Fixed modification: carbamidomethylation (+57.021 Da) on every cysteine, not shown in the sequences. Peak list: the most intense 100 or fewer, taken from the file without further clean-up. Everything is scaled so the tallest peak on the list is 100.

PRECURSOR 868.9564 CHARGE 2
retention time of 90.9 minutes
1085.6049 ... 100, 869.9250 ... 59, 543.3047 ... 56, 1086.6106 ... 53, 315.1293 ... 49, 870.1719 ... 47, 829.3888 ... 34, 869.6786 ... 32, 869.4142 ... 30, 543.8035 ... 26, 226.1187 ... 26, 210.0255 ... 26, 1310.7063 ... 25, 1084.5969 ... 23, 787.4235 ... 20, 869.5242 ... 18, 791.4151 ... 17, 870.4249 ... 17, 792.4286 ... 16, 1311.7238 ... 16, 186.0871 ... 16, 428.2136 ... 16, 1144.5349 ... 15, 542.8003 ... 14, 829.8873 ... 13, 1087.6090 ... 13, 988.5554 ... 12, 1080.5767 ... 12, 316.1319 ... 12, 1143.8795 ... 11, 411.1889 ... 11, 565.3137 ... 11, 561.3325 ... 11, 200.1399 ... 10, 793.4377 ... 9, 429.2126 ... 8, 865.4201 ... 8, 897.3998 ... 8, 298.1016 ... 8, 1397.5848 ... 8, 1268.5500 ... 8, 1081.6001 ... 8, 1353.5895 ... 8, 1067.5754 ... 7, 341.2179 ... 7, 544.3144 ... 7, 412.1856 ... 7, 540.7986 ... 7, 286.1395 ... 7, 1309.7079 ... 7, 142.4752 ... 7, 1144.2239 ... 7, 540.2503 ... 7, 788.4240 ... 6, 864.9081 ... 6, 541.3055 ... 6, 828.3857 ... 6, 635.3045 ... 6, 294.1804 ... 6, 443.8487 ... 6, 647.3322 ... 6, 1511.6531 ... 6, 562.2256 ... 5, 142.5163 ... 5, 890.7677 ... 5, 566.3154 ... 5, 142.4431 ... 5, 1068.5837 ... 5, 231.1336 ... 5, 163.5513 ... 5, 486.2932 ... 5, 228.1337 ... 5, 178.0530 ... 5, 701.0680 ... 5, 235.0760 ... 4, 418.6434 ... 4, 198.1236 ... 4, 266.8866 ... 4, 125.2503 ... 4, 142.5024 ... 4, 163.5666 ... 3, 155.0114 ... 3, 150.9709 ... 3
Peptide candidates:
  ANELPQPPVPEPANAGK(+8) (moderate)
Neutral mass: 1735.898 Da
Ion assignments: 565.3137 [y6], 791.4151 [y8], 1084.5969 [y11], 542.8003 [y11(2+)], 1309.7079 [y13], 186.0871 [b2], 315.1293 [b3], 428.2136 [b4], 1067.5754 [y11-NH3], 298.1016 [b3-NH3], 411.1889 [b4-NH3], 635.3045 [b6-H2O], 294.1804 [int PPV], 412.1856 [int EPAN], 316.1319 [b3 13C], 429.2126 [b4 13C], 566.3154 [y6 13C], 1068.5837 [y11-NH3 13C]

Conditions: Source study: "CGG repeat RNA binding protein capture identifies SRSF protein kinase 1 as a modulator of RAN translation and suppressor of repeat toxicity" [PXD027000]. The origin of the sample is Homo sapiens. Experimental condition: strain: HEK293T; material: cells; extract: FLAG pull-down of PP7-tagged RNA. The proteins were cleaved with trypsin. Fragmentation: HCD; instrument: Orbitrap Fusion.